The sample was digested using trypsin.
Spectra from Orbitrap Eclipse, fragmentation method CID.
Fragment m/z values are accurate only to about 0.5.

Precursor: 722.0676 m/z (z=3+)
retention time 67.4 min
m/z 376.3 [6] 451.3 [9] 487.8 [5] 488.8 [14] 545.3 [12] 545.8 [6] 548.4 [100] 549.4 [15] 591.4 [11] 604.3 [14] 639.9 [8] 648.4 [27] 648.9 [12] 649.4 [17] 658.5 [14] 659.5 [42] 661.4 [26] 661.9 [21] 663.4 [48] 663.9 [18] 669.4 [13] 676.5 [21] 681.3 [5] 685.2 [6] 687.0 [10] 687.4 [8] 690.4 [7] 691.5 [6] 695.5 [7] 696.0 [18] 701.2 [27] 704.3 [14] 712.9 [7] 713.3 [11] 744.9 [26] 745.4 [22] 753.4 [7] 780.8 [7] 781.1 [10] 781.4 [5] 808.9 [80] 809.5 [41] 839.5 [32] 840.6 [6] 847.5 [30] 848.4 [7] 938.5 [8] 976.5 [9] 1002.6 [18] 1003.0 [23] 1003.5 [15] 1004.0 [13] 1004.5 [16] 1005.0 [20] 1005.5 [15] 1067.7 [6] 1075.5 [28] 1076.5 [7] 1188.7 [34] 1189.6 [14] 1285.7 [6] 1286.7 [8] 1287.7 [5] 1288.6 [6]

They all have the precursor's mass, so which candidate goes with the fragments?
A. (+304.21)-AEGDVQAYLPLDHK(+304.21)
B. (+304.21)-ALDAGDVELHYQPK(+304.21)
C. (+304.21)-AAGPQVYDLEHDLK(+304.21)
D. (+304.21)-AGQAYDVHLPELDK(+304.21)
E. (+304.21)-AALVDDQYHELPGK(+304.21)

Answer: B
Matching b and y ions: 4 for A, 18 for B, 2 for C, 4 for D and 7 for E.

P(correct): 0.99
Assignments:
- y2, 548.4
- b12^2, 808.9
- b10^2, 663.4
- y8^2, 659.5
- b9, 1188.7
- y4, 839.5
- b6, 847.5
- b8, 1075.5
- b11^2, 744.9
- y3, 676.5
- y2 M+1, 549.4
- b3, 604.3
- b9 M+1, 1189.6
- y3-H2O, 658.5
- y5^2, 488.8
- y6^2, 545.3
- y11^2, 781.1
- y1, 451.3
- y5, 976.5
- b8 M+1, 1076.5
- b6 M+1, 848.4
- b1, 376.3
- y4 M+1, 840.6